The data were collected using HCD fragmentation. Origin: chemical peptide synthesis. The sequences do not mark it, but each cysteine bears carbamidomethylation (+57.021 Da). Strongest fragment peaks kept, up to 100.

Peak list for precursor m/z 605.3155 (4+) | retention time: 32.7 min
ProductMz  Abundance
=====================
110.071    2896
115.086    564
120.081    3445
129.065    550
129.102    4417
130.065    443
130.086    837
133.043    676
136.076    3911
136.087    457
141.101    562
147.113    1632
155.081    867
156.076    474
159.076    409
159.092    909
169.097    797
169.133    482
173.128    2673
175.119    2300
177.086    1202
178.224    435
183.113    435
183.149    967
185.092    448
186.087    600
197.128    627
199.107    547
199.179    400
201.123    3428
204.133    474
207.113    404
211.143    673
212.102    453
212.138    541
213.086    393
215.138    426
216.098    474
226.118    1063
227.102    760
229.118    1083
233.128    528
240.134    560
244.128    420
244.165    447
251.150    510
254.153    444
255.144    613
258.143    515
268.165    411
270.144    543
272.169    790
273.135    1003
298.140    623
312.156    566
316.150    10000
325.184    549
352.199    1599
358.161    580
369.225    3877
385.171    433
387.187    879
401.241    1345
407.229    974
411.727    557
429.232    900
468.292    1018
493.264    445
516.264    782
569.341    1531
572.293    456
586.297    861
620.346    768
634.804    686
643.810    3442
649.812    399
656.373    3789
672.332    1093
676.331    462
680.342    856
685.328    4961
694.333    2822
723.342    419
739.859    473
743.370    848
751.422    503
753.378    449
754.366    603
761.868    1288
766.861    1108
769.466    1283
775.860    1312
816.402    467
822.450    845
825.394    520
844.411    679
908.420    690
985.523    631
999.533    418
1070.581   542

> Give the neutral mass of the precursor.
Evaluating 4 × (m/z − 1.00728) gives 2417.233 Da.

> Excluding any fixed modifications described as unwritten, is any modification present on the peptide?
Modifications to report: none.

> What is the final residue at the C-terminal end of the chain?
R, arginine.

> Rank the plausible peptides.
1. ATALTRHAYGEDTYVISTVPPR: confident

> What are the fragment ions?
y1 175.119; y2 272.169; y3 369.225; y4 468.292; y5 569.341; y6 656.373; y7 769.466; b3 244.128; b7 751.422; b8 822.450; b9 985.523; b9^2 493.264; b11^2 586.297; b12^2 643.810; b13^2 694.333; b14^2 775.860; b15^2 825.394; y2-NH3 255.144; y3-NH3 352.199; y12-NH3^2 680.342; b2-H2O 155.081; b3-H2O 226.118; b12-H2O^2 634.804; b13-H2O^2 685.328; b14-H2O^2 766.861; b15-H2O^2 816.402; internal-VP-CO 169.133; internal-IS-CO 173.128; internal-IS-H2O 183.113; internal-VP 197.128; internal-IS 201.123; internal-LT 215.138; internal-VIST 401.241; H immonium 110.071; Y immonium 136.076

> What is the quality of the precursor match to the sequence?
The error is -0.4 ppm, given a calculated m/z of 605.3158.

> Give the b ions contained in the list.
b3, b7, b8, b9, b11, b12, b13, b14 and b15.